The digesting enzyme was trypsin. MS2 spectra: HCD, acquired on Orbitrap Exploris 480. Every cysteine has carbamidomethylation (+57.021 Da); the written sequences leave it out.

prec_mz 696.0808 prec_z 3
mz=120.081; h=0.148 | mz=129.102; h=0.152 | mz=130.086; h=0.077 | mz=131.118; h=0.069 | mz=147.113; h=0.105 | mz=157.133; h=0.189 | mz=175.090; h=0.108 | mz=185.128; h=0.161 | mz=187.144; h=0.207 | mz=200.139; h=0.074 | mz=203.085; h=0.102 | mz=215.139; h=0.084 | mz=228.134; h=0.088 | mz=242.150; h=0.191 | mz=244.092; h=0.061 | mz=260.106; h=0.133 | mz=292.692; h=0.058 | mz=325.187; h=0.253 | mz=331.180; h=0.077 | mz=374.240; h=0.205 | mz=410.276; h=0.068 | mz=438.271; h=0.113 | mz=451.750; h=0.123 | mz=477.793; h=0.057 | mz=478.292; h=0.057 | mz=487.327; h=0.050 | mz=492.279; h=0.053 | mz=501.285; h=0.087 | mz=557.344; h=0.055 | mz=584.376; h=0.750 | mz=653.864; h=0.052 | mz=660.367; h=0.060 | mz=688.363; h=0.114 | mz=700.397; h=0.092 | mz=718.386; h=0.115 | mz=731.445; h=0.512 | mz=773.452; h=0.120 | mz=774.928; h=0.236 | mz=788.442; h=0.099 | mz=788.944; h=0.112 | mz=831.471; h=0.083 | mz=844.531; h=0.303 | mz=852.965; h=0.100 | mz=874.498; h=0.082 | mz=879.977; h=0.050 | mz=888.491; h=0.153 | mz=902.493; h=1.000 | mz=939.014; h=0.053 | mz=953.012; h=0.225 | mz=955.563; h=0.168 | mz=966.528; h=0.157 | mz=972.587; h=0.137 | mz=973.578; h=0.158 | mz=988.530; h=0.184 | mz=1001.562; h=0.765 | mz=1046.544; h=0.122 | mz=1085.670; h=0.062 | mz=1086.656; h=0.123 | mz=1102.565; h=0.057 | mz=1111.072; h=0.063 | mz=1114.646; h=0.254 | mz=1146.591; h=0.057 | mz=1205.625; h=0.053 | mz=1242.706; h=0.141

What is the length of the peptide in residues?
A total of 18 residues.

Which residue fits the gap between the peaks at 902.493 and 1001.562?
Observed 99.069, residue mass 99.068, matched to valine (V).

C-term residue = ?
Lysine, written K.

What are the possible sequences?
TISRTTLEVLQLFPINIK, 0.99

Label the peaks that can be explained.
120.081 -> imm. F | 129.102 -> y1-H2O | 130.086 -> y1-NH3 | 147.113 -> y1 | 187.144 -> a2 | 200.139 -> int. IN-CO | 215.139 -> b2 | 228.134 -> int. IN | 242.150 -> int. LQ | 292.692 -> y5 2+ | 325.187 -> int. PIN | 374.240 -> y3 | 438.271 -> int. PINI | 451.750 -> b8 2+ | 487.327 -> y4 | 492.279 -> b9-H2O 2+ | 501.285 -> b9 2+ | 584.376 -> y5 | 660.367 -> b6 | 731.445 -> y6 | 773.452 -> b7 | 844.531 -> y7 | 874.498 -> a8 | 902.493 -> b8 | 955.563 -> y8-NH3 | 972.587 -> y8 | 1001.562 -> b9 | 1085.670 -> y9 | 1086.656 -> a10 | 1114.646 -> b10 | 1242.706 -> b11